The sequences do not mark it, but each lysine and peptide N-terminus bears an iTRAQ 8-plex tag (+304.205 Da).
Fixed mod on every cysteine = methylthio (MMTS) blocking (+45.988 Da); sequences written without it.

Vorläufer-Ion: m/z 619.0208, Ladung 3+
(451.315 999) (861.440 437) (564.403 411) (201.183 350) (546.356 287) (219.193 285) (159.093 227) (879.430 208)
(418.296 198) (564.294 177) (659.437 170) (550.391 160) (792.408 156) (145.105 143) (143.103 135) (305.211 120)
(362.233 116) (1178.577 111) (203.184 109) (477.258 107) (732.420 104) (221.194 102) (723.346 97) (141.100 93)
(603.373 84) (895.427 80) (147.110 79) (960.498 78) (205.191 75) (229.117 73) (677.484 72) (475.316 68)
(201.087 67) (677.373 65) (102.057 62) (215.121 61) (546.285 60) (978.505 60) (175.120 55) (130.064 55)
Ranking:
- GDSLDSVEALIK (0.45)
- GDSLDSVEALLK (0.45)
The sequence fits with Ile and with Leu.
Measured neutral mass: 1854.041 Da
Annotation under the best match:
451.315 → y1 +K
564.403 → y2 +I
677.484 → y3 +L
362.233 → b1 +G
477.258 → b2 +D
564.294 → b3 +S
677.373 → b4 +L
792.408 → b5 +D
879.430 → b6 +S
978.505 → b7 +V
1178.577 → b9 +EA
546.285 → b3-H2O
861.440 → b6-H2O
960.498 → b7-H2O
201.087 → int(EA)
229.117 → int(LD)
305.211 → tag ion

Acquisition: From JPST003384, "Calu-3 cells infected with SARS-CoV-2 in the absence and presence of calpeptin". The sample was taken from Homo sapiens. Recorded for this sample: strain: Calu-3; material: cells. Proteins were cut into peptides with trypsin. Run on TripleTOF 5600.